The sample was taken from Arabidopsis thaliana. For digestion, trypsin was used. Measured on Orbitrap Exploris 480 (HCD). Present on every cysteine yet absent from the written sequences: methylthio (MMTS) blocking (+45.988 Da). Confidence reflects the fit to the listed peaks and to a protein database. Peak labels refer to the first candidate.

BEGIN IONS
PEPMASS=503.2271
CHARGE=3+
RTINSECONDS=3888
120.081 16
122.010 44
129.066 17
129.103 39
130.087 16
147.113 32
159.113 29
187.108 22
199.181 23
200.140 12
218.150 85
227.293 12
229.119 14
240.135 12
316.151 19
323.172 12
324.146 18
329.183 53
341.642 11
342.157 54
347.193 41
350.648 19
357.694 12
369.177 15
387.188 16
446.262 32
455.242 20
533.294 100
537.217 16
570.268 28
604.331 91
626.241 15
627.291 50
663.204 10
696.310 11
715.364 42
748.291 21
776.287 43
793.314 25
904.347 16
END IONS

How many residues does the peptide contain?
14 amino acid residues.

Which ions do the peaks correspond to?
147.113 = y1; 218.150 = y2; 347.193 = y3; 446.262 = y4; 533.294 = y5; 604.331 = y6; 342.157 = b3; 455.242 = b4; 570.268 = b5; 627.291 = b6; 776.287 = b7; 904.347 = b8; 129.103 = y1-H2O; 130.087 = y1-NH3; 200.140 = y2-H2O; 329.183 = y3-H2O; 715.364 = y7-NH3; 357.694 = y7-H2O²⁺; 324.146 = b3-H2O; 748.291 = a7; 159.113 = internal SV-CO; 187.108 = internal SV; 229.119 = internal ID; 316.151 = internal SVE; 387.188 = internal ASVE; 120.081 = Imm-F

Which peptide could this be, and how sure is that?
GFHIDGCQASVEAK (0.99)

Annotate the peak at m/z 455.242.
m/z 455.242 is b4: the first 4 residues (GFHI), charge 1+.

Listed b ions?
b3, b4, b5, b6, b7 and b8.